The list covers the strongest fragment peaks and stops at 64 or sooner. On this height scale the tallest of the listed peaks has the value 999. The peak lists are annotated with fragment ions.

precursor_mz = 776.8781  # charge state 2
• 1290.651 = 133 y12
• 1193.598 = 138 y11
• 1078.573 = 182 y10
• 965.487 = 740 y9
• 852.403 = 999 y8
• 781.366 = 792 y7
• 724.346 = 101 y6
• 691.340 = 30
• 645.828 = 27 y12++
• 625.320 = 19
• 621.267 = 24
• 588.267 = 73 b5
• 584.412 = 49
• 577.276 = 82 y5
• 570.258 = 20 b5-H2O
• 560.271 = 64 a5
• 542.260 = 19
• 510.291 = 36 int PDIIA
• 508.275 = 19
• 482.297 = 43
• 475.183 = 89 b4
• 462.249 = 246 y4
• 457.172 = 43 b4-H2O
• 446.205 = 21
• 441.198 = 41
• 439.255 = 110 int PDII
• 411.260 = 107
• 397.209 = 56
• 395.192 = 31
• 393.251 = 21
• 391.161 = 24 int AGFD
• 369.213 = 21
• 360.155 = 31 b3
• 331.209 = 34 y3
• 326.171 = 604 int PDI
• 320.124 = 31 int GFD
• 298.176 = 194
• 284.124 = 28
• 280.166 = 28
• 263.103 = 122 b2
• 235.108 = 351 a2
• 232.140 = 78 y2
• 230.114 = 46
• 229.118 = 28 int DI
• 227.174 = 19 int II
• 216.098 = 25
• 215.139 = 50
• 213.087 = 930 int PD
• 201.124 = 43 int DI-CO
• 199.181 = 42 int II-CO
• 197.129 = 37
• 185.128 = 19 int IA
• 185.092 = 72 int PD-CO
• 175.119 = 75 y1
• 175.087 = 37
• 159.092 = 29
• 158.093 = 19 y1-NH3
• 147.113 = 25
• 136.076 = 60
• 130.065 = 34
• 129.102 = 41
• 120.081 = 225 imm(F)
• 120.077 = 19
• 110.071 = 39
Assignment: DFPDIIAGFDMVGR
Certainty: 99%
Alternative assignments: n/a
Precursor error: +1.6 ppm; Share of listed intensity explained: 85%; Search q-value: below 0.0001; Protein: adenosine deaminase (ada2a, A0A8P4G042); Protein positions: 328-341; Observed mass: 1551.742 Da; Stretches of unproven order: D1-F2

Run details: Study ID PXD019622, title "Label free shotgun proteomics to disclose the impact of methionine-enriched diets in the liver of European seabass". The sample material stems from Dicentrarchus labrax. The sample: material: liver; time: 85 days of feeding. The sample was digested using trypsin. Spectra from Q Exactive.